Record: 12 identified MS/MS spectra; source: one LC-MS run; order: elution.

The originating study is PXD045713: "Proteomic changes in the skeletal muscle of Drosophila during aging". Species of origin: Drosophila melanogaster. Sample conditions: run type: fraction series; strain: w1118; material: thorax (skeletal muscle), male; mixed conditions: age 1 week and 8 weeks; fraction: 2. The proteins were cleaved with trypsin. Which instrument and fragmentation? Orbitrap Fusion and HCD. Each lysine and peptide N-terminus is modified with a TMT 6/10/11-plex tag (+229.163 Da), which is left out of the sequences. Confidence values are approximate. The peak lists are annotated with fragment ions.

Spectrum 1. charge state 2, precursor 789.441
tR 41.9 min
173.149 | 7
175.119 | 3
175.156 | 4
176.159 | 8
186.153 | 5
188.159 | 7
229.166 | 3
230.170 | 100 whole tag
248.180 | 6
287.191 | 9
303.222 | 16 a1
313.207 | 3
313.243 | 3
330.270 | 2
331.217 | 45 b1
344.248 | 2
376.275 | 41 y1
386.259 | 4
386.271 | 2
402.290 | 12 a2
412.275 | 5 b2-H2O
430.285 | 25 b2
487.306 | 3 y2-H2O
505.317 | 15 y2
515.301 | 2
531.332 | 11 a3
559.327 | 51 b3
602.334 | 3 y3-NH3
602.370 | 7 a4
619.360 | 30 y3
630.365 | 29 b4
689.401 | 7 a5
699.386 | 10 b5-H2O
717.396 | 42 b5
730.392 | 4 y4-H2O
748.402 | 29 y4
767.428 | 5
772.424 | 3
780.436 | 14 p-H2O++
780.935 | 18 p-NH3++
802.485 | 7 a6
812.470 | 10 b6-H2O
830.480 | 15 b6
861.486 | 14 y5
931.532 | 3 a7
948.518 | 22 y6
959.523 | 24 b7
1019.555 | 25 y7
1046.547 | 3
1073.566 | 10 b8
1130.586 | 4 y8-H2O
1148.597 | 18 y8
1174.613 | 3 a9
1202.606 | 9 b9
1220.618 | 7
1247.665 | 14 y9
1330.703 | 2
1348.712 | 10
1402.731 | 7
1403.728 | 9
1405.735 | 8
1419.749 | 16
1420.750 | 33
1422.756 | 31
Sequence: TVEASIENEK
ID confidence: 99%
Calculated monoisotopic mass: 1576.8714 Da; Intensity explained: 77%; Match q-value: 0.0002; Residues the ladder does not order: none

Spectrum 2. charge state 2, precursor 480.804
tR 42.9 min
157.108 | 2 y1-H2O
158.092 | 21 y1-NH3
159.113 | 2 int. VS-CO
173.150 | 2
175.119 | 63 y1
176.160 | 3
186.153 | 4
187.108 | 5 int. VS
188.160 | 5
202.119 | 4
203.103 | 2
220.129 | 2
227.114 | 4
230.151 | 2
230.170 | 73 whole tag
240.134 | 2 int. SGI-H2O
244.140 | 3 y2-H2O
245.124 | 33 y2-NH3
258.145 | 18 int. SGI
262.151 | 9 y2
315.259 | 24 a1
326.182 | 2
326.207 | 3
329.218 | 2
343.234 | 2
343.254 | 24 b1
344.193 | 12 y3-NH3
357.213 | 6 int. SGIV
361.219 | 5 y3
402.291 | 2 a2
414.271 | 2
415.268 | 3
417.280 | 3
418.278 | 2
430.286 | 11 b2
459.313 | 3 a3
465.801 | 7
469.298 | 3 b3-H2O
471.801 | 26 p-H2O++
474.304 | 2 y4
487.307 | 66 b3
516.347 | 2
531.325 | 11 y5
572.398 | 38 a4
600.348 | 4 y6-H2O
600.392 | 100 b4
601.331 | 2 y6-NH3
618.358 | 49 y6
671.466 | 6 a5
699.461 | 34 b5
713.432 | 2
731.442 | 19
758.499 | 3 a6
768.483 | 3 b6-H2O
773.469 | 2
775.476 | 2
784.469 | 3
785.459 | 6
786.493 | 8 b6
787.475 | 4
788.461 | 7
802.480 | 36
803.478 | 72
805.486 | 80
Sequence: ISGIVSR
ID confidence: 99%
Calculated monoisotopic mass: 959.5967 Da; Intensity explained: 70%; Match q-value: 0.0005; Residues the ladder does not order: none

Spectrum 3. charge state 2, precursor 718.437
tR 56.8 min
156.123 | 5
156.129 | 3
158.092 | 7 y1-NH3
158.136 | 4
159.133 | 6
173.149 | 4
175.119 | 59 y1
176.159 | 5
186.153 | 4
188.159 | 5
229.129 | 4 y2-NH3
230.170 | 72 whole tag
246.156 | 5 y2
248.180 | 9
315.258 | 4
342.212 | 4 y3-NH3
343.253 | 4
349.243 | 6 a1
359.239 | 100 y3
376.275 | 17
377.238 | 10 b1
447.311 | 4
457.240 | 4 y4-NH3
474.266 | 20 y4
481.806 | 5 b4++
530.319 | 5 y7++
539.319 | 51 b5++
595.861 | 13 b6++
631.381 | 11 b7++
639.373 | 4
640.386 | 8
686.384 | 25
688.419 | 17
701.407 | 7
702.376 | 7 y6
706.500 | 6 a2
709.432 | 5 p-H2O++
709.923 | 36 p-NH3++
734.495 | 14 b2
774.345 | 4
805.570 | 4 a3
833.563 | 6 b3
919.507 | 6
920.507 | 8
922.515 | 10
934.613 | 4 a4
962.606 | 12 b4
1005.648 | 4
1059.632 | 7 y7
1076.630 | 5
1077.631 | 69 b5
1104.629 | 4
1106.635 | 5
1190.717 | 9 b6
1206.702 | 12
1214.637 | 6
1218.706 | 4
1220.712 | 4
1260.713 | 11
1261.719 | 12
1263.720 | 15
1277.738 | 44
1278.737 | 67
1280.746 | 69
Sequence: FKVEDLAR
ID confidence: 99%
Calculated monoisotopic mass: 1434.8600 Da; Intensity explained: 57%; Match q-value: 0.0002; Residues the ladder does not order: none

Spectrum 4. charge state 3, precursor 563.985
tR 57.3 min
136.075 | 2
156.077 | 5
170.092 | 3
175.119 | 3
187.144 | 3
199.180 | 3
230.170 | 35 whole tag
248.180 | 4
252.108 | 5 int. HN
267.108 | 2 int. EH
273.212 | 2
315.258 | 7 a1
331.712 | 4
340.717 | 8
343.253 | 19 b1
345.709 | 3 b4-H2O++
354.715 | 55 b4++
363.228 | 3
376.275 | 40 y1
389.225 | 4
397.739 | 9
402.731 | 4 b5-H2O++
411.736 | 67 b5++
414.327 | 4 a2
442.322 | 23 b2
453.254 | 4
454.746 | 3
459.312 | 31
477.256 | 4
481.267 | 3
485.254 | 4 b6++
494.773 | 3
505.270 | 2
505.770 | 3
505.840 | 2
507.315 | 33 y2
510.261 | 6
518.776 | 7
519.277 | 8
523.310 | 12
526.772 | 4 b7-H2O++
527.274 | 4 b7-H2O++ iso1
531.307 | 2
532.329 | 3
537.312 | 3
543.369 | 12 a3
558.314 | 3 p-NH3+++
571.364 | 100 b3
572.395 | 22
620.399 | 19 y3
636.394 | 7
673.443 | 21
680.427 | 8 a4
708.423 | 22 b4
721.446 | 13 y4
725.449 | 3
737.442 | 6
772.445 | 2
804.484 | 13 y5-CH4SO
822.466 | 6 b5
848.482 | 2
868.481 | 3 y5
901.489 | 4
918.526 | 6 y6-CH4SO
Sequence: LVEHNM[Oxidation]TLMK
ID confidence: 90%
Other possibilities: LVEHNMTLM[Oxidation]K [10%]
Same sequence; the site is what is uncertain.
Calculated monoisotopic mass: 1688.9359 Da; Intensity explained: 70%; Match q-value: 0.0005; Residues the ladder does not order: none

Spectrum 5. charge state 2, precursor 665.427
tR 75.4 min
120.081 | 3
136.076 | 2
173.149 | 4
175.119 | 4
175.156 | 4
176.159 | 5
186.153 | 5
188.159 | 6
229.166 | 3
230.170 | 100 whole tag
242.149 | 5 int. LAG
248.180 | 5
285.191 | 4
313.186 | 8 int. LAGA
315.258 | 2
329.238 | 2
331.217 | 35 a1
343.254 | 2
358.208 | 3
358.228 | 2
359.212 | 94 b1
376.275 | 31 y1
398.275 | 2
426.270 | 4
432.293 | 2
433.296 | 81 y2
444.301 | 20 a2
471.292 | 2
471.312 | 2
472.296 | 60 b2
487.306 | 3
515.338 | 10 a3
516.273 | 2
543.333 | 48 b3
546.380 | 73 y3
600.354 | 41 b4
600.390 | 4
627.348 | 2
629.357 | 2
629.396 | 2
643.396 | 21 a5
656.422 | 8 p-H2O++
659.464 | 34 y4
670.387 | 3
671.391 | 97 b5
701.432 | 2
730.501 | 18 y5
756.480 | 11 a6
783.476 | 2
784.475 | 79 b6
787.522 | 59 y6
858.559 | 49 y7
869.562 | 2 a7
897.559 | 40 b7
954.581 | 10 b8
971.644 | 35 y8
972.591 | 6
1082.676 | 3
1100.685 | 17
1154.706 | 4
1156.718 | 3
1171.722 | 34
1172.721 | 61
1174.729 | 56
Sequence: ELAGAIIGK
ID confidence: 99%
Calculated monoisotopic mass: 1328.8433 Da; Intensity explained: 80%; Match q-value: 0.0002; Residues the ladder does not order: none

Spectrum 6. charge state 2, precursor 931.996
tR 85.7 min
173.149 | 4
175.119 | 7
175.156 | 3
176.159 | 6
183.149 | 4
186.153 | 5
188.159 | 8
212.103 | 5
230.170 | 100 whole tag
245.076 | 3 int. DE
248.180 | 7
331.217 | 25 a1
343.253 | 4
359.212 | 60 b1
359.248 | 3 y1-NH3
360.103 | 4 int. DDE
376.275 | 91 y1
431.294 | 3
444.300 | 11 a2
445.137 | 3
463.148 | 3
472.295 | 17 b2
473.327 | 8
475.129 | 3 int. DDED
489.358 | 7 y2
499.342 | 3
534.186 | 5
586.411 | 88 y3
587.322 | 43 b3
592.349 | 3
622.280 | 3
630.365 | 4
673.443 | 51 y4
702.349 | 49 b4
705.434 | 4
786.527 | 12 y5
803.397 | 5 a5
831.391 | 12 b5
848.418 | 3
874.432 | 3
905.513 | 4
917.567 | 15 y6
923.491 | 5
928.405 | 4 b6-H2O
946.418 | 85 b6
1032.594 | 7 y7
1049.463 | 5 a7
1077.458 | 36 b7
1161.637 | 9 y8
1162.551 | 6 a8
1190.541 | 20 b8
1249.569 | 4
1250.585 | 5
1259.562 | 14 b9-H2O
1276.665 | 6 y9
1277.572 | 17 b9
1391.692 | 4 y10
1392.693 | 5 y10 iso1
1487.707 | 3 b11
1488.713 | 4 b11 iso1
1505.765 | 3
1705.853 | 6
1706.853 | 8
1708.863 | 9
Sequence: EIDDEDMLSPIK
ID confidence: 99%
Calculated monoisotopic mass: 1861.9749 Da; Intensity explained: 85%; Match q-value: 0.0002; Residues the ladder does not order: none

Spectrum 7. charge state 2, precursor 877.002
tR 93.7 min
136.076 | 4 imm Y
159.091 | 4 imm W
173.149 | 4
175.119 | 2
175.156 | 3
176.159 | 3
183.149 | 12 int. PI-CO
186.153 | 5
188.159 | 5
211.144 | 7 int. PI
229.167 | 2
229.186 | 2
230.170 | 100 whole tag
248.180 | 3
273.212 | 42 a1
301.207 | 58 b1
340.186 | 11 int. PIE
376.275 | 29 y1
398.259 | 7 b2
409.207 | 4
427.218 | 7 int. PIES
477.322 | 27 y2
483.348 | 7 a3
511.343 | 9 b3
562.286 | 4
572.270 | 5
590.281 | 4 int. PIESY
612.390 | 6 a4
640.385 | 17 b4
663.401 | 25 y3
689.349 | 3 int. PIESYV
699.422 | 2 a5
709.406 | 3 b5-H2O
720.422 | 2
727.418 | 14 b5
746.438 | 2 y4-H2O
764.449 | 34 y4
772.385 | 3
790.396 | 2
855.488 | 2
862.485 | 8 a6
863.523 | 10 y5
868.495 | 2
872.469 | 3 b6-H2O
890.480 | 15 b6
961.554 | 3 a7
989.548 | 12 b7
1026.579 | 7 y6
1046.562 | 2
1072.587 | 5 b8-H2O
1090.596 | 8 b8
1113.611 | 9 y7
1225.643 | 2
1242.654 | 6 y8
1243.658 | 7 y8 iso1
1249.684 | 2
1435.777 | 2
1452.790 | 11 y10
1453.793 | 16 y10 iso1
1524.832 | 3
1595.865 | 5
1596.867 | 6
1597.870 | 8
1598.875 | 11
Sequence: APIESYVTWTK
ID confidence: 99%
Calculated monoisotopic mass: 1751.9864 Da; Intensity explained: 85%; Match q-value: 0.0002; Residues the ladder does not order: none

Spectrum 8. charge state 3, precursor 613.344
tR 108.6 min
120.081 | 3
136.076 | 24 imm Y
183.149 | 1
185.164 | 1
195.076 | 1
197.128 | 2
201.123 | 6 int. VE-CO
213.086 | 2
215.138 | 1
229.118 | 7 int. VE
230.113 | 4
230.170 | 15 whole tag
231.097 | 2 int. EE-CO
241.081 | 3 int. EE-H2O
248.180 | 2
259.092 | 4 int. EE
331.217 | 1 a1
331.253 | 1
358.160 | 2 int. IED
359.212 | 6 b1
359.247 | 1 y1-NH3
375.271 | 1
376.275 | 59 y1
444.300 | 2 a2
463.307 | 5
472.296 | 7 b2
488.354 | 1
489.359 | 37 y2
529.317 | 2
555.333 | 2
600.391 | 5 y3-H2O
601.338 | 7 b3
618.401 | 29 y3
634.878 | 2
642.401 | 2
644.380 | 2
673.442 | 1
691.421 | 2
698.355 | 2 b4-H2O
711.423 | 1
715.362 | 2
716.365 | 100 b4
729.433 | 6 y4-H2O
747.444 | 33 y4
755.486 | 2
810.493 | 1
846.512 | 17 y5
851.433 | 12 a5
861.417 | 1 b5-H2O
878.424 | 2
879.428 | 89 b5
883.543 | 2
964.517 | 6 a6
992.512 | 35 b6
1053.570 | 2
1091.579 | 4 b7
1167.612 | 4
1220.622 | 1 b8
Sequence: EIEDYIVEEIK
ID confidence: 99%
Calculated monoisotopic mass: 1837.0126 Da; Intensity explained: 90%; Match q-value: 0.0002; Residues the ladder does not order: none

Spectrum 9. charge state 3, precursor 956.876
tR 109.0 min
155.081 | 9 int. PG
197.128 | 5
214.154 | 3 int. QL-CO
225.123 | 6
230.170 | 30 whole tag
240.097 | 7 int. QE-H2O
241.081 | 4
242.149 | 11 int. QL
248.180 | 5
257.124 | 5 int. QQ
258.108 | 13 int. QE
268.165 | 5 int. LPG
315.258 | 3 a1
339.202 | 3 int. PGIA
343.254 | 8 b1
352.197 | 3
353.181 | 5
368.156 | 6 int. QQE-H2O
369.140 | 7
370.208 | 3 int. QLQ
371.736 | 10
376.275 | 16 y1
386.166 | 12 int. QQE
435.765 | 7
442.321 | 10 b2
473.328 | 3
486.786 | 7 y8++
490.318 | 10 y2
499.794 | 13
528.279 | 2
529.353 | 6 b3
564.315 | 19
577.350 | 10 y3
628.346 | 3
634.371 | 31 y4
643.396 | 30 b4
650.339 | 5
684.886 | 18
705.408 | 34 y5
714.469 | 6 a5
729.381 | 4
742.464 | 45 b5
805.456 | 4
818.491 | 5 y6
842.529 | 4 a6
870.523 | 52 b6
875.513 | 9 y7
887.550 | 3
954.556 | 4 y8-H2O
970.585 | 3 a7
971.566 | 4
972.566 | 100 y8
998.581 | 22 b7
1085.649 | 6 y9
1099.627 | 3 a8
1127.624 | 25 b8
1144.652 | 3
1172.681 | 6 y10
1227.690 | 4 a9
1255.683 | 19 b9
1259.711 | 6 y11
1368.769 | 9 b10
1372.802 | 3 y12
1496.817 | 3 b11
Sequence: LVSNVQQEQLQLSSLPGIAGSNK
ID confidence: 99%
Calculated monoisotopic mass: 2867.6122 Da; Intensity explained: 82%; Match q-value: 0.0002; Residues the ladder does not order: none

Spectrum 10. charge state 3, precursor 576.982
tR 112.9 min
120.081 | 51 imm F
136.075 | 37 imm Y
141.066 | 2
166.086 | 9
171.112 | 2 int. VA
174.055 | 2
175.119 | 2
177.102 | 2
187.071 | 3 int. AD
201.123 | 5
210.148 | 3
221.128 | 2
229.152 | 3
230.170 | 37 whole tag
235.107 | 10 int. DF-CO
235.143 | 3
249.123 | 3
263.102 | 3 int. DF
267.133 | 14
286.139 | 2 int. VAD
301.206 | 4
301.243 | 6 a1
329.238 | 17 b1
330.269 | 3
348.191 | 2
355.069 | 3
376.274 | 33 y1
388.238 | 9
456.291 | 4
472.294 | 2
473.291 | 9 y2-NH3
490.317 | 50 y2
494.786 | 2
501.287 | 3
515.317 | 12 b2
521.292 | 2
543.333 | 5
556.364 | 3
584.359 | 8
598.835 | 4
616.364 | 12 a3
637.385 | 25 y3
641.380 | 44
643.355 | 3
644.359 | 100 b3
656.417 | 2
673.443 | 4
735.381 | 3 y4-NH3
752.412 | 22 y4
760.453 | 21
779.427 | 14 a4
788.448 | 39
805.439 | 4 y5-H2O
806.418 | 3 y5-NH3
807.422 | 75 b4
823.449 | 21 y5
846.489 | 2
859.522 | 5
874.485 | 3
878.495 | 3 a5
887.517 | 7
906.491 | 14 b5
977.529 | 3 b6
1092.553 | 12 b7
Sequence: VWEYVADFNK
ID confidence: 99%
Calculated monoisotopic mass: 1727.9289 Da; Intensity explained: 71%; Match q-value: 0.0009; Residues the ladder does not order: none

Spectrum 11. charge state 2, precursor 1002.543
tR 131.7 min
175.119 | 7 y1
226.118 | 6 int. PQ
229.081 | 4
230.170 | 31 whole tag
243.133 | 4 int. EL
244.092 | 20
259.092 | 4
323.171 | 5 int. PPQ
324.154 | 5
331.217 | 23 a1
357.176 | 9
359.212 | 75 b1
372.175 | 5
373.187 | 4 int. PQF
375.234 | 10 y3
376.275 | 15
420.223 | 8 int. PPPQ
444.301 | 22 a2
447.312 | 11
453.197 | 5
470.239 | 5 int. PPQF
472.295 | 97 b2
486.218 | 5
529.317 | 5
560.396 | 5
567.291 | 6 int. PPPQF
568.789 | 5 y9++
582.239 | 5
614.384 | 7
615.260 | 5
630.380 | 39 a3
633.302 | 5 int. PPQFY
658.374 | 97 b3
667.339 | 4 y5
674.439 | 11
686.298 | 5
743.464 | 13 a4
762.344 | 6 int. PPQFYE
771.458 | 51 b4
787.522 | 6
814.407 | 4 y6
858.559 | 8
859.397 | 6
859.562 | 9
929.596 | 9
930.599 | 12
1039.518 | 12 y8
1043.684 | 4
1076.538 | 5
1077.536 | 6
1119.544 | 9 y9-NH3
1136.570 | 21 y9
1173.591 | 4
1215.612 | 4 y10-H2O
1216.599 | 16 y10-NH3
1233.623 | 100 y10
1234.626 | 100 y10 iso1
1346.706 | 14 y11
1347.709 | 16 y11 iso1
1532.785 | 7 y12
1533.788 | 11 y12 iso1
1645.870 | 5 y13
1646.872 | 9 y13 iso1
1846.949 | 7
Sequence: ELWLPPPQFYELSR
ID confidence: 99%
Calculated monoisotopic mass: 2003.0719 Da; Intensity explained: 81%; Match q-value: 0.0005; Residues the ladder does not order: P7-Q8, Y10-E11, L12-S13

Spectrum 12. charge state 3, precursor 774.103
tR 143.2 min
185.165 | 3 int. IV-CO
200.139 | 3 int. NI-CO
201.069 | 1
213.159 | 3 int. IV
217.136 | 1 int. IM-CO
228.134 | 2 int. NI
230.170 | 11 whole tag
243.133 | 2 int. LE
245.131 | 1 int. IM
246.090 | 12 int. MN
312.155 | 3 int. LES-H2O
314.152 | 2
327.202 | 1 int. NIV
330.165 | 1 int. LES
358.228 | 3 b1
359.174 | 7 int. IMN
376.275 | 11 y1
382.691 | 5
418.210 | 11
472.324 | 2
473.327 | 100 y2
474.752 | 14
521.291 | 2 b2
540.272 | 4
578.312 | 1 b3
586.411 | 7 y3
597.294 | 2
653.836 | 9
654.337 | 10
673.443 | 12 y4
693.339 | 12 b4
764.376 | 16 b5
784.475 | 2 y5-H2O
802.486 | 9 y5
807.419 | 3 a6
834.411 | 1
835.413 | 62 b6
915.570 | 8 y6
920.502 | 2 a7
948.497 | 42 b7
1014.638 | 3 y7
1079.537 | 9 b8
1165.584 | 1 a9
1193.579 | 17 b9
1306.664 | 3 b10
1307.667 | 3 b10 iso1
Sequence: QYGDAAIMNIVLESLPK
ID confidence: 99%
Calculated monoisotopic mass: 2319.2914 Da; Intensity explained: 86%; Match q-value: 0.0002; Residues the ladder does not order: none